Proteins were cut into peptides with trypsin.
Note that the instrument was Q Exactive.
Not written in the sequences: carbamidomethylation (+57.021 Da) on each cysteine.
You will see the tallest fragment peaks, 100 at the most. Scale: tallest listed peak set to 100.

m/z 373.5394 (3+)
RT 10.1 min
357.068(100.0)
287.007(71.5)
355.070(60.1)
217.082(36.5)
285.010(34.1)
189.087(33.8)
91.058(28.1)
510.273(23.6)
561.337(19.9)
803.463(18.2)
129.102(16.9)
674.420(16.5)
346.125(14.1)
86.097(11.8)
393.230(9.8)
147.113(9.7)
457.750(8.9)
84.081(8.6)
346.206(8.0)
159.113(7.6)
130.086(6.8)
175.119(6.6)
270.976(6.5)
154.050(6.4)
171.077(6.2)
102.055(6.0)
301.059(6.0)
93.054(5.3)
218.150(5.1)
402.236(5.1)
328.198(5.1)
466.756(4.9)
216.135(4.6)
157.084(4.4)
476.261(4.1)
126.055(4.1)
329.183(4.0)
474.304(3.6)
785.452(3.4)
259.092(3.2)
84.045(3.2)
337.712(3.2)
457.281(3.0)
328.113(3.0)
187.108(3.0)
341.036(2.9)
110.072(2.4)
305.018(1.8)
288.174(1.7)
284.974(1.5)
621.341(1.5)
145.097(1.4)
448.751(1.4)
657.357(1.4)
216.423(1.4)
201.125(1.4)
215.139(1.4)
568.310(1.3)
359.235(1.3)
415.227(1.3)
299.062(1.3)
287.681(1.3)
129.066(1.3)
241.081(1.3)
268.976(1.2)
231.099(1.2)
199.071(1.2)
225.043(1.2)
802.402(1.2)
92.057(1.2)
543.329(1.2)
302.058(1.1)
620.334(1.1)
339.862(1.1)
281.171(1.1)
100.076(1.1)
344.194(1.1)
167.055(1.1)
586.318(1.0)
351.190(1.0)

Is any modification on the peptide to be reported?
Negative.

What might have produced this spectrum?
VSEELSKQAK
Chance of being right: 0.99

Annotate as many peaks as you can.
147.113 [y1 +K], 218.150 [y2 +A], 346.206 [y3 +Q], 474.304 [y4 +K], 561.337 [y5 +S], 281.171 [y5 2+], 674.420 [y6 +L], 337.712 [y6 2+], 803.463 [y7 +E], 402.236 [y7 2+], 466.756 [y8 2+ +E], 510.273 [y9 2+ +S], 187.108 [b2 +VS], 129.102 [y1-H2O], 130.086 [y1-NH3], 201.125 [y2-NH3], 328.198 [y3-H2O], 329.183 [y3-NH3], 457.281 [y4-NH3], 543.329 [y5-H2O], 785.452 [y7-H2O], 393.230 [y7-H2O 2+], 457.750 [y8-H2O 2+], 159.113 [a2], 328.113 [int. SEE-H2O], 344.194 [int. SKQ], 346.125 [int. SEE], 415.227 [int. SKQA], 84.045 [imm E-H2O], 84.081 [imm K-NH3], 86.097 [imm L/I], 102.055 [imm E]